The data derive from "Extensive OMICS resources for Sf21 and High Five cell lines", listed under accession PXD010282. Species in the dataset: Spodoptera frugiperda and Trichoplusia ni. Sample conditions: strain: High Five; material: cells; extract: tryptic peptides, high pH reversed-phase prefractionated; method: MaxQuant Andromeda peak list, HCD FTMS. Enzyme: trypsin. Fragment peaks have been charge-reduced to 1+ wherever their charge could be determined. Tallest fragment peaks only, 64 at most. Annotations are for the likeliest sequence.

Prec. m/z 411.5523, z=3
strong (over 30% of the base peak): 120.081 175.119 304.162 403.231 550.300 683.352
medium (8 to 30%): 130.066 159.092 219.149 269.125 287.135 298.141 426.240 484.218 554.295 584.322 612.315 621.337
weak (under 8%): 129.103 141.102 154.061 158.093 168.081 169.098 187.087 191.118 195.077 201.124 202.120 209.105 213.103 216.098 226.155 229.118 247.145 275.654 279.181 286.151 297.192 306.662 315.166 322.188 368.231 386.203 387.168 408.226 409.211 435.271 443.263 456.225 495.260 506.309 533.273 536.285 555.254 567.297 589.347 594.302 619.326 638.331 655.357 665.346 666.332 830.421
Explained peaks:
imm. F	120.081
internal-PA-28	141.102
y_1-17	158.093
imm. W	159.092
internal-PA	169.098
y_1	175.119
internal-VE-28	201.124
y_3^2	202.120
internal-FV-28	219.149
b_2	226.155
internal-VE	229.118
internal-FV	247.145
y_4^2	275.654
b_3-18	279.181
y_2-18	286.151
y_2-17	287.135
b_3	297.192
internal-PAE	298.141
y_2	304.162
b_5^2	306.662
y_3-17	386.203
internal-AEW	387.168
y_3	403.231
b_4-18	408.226
b_4-17	409.211
b_4	426.240
internal-PAEW	484.218
y_4-17	533.273
y_4	550.300
internal-PAEWA	555.254
a_5	584.322
b_5-18	594.302
b_5	612.315
y_5	621.337
a_6	655.357
b_6-18	665.346
b_6-17	666.332
b_6	683.352
b_7	830.421
Ranked matches:
  KPAEWAFVER (prob. 99%)
Mods: none; Mass error: +0.1 ppm; Matched intensity: 81%; Bonds covered: 8 of 9; Source protein: Large ribosomal subunit protein mL49 (LOC113503914, A0A7E5WME9); Location: 98-107; Protein's organism: Trichoplusia ni; Observed mass: 1231.635 Da